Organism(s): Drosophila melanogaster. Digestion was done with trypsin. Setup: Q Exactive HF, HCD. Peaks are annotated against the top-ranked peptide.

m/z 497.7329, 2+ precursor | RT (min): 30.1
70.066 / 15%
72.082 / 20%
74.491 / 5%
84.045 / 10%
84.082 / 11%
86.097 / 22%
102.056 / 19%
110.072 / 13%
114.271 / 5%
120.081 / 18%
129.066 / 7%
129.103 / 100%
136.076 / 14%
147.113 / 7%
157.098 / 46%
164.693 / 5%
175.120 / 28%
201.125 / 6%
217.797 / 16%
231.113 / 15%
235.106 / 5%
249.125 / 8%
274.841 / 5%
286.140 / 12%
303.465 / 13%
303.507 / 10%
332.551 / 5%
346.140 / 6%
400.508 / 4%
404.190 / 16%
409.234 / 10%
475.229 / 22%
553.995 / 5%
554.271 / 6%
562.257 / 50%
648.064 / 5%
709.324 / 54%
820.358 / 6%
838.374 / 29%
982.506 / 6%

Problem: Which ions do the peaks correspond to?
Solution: y1 +R at 175.12, y3 +ND at 404.19, y4 +A at 475.23, y5 +S at 562.26, y6 +F at 709.32, y7 +E at 838.37, b2 +GV at 157.10, b3 +E at 286.14, b8 at 820.36, a2 at 129.10, immonium V at 72.08, immonium E-H2O at 84.05, immonium E at 102.06, immonium F at 120.08

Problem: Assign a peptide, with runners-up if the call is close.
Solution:
1. GVEFSANDR (almost certain)

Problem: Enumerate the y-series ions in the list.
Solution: y1, y3, y4, y5, y6 and y7.

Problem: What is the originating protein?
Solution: Cell adhesion molecule Dscam1 (Dscam1, Q0E9H9), residues 1350 to 1358.